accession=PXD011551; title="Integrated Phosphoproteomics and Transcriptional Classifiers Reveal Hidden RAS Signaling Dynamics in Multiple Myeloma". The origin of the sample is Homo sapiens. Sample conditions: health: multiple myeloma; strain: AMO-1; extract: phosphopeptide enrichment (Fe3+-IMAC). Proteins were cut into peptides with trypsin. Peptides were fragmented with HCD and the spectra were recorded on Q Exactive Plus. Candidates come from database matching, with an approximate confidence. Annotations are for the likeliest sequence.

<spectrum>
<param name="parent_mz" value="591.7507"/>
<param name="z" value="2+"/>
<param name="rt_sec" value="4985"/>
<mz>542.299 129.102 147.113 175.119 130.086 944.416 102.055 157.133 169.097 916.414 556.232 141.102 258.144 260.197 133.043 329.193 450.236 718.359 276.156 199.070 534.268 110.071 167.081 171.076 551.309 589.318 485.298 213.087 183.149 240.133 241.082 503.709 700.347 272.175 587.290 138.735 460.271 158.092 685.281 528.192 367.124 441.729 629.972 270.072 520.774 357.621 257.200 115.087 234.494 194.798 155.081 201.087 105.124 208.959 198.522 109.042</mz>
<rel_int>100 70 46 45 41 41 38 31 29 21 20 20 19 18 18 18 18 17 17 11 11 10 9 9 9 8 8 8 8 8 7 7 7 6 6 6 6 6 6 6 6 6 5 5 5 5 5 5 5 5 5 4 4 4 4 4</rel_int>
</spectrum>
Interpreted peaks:
E immonium: 102.055
y1-H2O: 129.102
y1-NH3: 130.086
a2: 141.102
y1: 147.113
b2: 169.097
y2-H2O: 258.144
y2: 276.156
y4: 460.271
y9^2+: 556.232
y5: 589.318
y6-H2O: 700.347
y6: 718.359
Candidate sequences: {"APS(ph)EEEALEK": "99%"}
Modifications: phosphorylation on S3; Calculated mass: 1181.4853 Da; Error: +1.3 ppm; Stretches of unproven order: S3-E4, A7-L8